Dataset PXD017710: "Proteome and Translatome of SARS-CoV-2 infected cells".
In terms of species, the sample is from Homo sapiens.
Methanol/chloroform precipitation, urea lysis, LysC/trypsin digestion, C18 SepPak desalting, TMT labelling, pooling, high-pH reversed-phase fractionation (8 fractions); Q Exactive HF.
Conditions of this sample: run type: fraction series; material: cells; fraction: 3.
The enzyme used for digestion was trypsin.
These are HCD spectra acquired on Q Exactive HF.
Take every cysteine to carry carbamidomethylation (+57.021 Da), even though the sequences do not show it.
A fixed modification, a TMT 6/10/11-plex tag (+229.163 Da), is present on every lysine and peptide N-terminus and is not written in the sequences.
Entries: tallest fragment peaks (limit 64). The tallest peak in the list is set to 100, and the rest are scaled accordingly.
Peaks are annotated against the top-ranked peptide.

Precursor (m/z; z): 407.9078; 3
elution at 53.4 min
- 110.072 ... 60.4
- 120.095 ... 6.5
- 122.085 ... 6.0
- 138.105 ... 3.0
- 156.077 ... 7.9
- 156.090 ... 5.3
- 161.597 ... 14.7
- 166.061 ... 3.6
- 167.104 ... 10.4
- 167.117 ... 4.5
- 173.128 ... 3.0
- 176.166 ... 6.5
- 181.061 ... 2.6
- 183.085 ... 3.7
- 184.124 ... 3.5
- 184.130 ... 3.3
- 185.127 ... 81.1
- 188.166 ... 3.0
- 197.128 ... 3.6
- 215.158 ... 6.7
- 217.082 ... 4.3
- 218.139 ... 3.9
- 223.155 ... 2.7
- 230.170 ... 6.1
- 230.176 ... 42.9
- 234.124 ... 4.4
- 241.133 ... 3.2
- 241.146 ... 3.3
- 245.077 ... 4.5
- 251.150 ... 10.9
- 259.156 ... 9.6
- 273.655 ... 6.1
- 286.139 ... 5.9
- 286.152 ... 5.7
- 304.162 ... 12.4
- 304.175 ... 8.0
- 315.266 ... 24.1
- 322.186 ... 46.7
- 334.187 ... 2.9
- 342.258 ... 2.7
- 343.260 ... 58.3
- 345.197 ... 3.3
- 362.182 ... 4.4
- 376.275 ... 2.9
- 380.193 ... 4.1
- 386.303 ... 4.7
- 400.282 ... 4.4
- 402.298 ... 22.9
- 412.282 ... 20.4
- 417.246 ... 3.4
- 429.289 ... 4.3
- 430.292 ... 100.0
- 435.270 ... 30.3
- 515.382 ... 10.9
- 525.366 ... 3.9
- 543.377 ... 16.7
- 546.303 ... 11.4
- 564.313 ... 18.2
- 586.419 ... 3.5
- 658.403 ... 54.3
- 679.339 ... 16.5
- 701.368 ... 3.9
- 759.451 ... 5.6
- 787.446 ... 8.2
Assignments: 322.186 (y2 +FR); 161.597 (y2²⁺); 435.270 (y3 +L); 218.139 (y3²⁺); 564.313 (y4 +E); 679.339 (y5 +D); 430.292 (b2 +LS); 543.377 (b3 +L); 658.403 (b4 +D); 787.446 (b5 +E); 304.175 (y2-H2O); 546.303 (y4-H2O); 273.655 (y4-H2O²⁺); 412.282 (b2-H2O); 525.366 (b3-H2O); 402.298 (a2); 515.382 (a3); 217.082 (internal-DE-CO); 245.077 (internal-DE); 230.170 (whole tag)
Interpretation: LSLDELFR (toss-up, 60%); else LSLEDLFR (long shot, 15%); else something else (long shot, 25%)
The order of two neighbouring residues is in doubt.
Precursor neutral mass: 1220.702 Da